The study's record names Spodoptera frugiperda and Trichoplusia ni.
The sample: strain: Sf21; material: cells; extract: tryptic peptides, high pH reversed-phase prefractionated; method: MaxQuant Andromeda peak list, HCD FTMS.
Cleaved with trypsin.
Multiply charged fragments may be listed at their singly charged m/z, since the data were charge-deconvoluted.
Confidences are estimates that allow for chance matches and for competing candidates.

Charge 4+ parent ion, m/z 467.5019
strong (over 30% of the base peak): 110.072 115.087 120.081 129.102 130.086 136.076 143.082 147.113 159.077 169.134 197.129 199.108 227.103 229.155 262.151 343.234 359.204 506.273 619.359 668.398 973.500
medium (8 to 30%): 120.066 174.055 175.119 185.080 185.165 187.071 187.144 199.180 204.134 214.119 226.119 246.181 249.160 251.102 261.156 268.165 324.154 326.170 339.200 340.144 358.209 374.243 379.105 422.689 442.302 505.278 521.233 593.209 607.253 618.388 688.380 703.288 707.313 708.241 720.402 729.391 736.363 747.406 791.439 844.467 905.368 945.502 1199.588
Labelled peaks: y1 +K = 147.113, y2 +V = 246.181, y3 +P = 343.234, y4 +V = 442.302, y6 +PE = 668.398, b6 = 747.406, b8 +PE = 973.500, b10 +PE = 1199.588, y1-18 = 129.102, y1-17 = 130.086, y2-17 = 229.155, b6-18 = 729.391, a8 = 945.502, internal PEP = 324.154, internal PEV = 326.170, Imm-F = 120.081
Call: KFEVKDPEPEPEVPVK
Certainty: very high, 99%
Precursor error: +0.5 ppm
Explained intensity: 34%
Bonds covered: 7 of 15
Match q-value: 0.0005
Neutral mass: 1865.978 Da